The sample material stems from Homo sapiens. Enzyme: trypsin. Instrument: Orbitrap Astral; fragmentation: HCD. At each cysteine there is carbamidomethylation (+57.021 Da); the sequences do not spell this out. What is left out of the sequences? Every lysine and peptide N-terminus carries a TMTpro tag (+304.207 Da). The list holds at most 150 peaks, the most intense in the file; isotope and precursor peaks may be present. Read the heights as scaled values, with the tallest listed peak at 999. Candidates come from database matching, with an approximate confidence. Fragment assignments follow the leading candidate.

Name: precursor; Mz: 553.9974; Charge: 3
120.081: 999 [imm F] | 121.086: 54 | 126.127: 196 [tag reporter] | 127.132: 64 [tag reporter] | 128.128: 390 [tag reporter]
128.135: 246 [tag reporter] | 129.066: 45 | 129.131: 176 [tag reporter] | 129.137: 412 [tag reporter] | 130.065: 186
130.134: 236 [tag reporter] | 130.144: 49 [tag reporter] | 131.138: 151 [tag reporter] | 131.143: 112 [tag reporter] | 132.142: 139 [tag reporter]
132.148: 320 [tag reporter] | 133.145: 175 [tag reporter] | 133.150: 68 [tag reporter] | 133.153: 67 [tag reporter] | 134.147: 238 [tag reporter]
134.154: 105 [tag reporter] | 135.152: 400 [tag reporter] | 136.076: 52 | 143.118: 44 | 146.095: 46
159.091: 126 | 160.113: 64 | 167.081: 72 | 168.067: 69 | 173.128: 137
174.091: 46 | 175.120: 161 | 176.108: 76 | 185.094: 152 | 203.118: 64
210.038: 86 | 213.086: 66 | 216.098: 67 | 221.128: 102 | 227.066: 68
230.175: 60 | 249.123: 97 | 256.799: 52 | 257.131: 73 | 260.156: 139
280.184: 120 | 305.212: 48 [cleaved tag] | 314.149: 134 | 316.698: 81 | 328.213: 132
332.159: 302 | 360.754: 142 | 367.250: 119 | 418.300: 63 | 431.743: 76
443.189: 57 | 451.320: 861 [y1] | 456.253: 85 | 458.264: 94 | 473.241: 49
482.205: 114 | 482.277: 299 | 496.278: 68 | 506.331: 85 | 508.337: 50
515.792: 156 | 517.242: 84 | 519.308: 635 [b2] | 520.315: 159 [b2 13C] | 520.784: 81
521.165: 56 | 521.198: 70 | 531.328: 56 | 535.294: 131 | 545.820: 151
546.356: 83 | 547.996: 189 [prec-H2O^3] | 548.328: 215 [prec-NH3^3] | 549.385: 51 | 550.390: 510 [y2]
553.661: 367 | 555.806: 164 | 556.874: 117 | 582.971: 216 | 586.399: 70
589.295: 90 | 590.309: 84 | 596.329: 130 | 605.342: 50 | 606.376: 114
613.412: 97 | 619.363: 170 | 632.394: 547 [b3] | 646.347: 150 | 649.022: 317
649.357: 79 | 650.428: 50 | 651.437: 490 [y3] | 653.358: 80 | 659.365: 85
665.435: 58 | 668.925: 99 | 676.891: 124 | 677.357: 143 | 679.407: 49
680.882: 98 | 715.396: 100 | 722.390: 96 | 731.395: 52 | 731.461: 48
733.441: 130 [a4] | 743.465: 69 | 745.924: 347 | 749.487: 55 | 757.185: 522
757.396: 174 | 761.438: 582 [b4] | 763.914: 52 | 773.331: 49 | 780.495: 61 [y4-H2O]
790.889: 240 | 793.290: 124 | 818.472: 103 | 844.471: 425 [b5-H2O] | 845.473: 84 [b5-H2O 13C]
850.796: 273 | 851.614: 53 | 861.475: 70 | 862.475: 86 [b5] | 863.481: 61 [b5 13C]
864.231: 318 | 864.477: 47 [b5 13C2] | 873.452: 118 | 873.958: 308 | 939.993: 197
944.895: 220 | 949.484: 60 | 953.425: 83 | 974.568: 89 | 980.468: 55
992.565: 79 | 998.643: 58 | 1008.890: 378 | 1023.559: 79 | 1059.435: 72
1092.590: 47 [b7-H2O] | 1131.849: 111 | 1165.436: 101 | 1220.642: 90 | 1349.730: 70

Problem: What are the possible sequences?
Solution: DVLETFTVK
Reliability: 99%